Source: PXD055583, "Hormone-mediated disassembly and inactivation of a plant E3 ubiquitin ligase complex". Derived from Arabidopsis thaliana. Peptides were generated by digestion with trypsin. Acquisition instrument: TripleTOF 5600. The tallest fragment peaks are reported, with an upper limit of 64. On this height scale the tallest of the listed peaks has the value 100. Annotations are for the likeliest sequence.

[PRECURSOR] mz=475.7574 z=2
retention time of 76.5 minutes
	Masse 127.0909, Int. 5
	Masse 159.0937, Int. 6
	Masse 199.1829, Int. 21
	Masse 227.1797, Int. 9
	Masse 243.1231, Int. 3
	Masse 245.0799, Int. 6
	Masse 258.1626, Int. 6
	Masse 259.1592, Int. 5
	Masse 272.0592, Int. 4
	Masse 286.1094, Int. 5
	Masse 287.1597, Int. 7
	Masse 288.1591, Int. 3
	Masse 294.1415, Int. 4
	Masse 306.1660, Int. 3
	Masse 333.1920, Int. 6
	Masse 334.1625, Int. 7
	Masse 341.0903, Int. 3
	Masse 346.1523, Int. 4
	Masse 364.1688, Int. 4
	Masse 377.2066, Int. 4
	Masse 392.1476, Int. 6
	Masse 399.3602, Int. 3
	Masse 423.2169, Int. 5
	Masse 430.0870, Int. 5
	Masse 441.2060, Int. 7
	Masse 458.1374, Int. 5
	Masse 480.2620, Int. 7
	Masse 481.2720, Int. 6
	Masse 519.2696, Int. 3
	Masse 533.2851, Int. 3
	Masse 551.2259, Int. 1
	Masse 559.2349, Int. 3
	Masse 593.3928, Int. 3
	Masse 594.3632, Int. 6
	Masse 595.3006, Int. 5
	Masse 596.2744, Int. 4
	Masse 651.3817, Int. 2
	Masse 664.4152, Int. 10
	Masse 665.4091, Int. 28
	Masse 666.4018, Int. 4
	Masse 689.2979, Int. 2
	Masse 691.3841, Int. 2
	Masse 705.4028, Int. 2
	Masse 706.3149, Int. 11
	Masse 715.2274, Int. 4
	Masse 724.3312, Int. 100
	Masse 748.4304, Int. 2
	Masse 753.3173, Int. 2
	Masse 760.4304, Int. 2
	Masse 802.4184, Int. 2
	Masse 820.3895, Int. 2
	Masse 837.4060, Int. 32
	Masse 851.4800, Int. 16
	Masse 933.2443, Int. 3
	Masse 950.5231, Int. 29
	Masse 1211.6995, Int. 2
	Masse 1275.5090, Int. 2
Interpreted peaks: 333.19 y2, 480.26 y3, 724.33 y5, 837.41 y6, 227.18 b2, 706.31 y5-18, 820.39 y6-17, 199.18 a2, 392.15 int EDF, 159.09 imm(W)
Best candidate: LIEDFWK - 0.70